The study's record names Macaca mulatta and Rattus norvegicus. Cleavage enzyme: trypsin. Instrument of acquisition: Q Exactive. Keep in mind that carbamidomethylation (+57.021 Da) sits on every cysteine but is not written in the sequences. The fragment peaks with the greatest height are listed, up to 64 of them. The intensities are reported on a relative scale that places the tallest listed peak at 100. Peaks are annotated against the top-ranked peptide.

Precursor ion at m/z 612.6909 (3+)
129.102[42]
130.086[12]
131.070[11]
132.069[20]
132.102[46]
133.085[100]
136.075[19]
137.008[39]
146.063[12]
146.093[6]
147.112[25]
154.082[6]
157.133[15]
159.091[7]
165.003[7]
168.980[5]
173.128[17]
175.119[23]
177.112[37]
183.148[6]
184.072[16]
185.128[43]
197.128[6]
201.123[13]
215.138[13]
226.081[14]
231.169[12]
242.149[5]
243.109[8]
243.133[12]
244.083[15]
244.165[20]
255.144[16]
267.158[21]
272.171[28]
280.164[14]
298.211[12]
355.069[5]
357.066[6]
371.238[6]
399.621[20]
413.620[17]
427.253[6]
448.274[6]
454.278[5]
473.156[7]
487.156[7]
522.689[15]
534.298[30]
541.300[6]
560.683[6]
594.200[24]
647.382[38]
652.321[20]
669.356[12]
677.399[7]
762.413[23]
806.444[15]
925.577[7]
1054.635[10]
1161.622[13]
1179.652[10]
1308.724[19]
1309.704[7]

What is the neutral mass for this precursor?
The m/z less the proton mass (1.00728), all multiplied by 3, is 1835.051 Da.

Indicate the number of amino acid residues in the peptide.
16 residues.

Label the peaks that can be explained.
132.102 (y1); 231.169 (y2); 925.577 (y8); 1054.635 (y9); 185.128 (b2); 298.211 (b3); 427.253 (b4); 541.300 (b5); 669.356 (b6); 1308.724 (b11); 652.321 (b6-NH3); 157.133 (a2)

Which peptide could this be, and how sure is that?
{"IALENQLEQLRPVTVL": "very high, 99%"}

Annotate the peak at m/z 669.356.
m/z 669.356 is assigned as b6, that is, the first 6 residues (IALENQ), charge 1+.

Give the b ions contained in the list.
b2, b3, b4, b5, b6 and b11.